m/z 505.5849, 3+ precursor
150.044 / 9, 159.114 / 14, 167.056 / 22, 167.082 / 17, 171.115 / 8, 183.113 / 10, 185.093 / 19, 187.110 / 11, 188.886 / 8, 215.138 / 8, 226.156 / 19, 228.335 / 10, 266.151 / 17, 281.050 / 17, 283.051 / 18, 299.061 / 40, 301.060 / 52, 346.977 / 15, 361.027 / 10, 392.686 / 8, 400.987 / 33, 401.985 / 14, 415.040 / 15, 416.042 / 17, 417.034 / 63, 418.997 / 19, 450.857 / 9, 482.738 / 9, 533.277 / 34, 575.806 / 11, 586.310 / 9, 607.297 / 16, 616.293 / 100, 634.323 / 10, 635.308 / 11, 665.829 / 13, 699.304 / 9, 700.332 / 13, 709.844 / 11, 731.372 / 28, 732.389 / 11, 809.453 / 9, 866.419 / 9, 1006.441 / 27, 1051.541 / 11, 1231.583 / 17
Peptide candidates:
#1 PSVPKDC[Carbamidomethyl]PTPMGTK, highly likely
Calculated monoisotopic mass: 1513.7269 Da; Mass error: +3.9 ppm; Intensity explained: 36%; Bonds covered: 6 of 13; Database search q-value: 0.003; Protein match: Prostaglandin G/H synthase 1 (Ptgs1, P22437); Protein positions: 155-168; Measured neutral mass: 1513.733 Da; Termini: one end was not made by the enzyme
Peak assignments: b2-18 (167.082); b2 (185.093); b3-18 (266.151); b7^2 (392.686); b9-18^2 (482.738); y5 (533.277); y11^2 (616.293); y6 (634.323); y12^2 (665.829); y13-18^2 (700.332); y7 (731.372); y9 (1006.441); y11 (1231.583)

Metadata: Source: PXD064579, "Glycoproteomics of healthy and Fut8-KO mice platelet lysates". The sample material stems from Mus musculus. The study checks by N-glycoproteomics whether knocking out Fut8, the enzyme that adds core fucose, removes core fucosylation from mouse platelet proteins. Platelet lysates from healthy wild-type mice (n = 3) and Fut8 knockout mice (n = 3) were compared. Conditions of this sample: material: platelet lysate; extract: HILIC glycopeptide enrichment of tryptic peptides. Proteins were proteolysed with trypsin. MS2 spectra: HCD, acquired on Orbitrap Exploris 480.